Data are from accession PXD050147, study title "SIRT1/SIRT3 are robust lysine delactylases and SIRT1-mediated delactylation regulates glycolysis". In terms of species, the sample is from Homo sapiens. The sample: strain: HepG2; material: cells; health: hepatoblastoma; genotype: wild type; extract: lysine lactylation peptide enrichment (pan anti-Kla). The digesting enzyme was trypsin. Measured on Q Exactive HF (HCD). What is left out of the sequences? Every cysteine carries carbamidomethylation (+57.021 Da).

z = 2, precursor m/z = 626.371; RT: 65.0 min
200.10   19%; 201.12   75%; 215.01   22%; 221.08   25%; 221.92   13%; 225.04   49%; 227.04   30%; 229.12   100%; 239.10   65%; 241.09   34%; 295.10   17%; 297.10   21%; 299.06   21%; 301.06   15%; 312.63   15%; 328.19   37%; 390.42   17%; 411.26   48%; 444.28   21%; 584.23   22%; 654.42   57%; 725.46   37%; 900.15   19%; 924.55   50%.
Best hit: DLVAQAPLK(+72.02)PK (toss-up, 55%); alternatively DLVAQAPLKPK(+72.02) (long shot, 20%); alternatively other (long shot, 25%)
Observed mass: 1250.727 Da
Interpreted peaks for the first candidate:
229.12 → b2
201.12 → a2
654.42 → y5
924.55 → y8
411.26 → int(PLK(+72.02))
725.46 → y6
328.19 → b3
444.28 → y3
200.10 → int(AQ)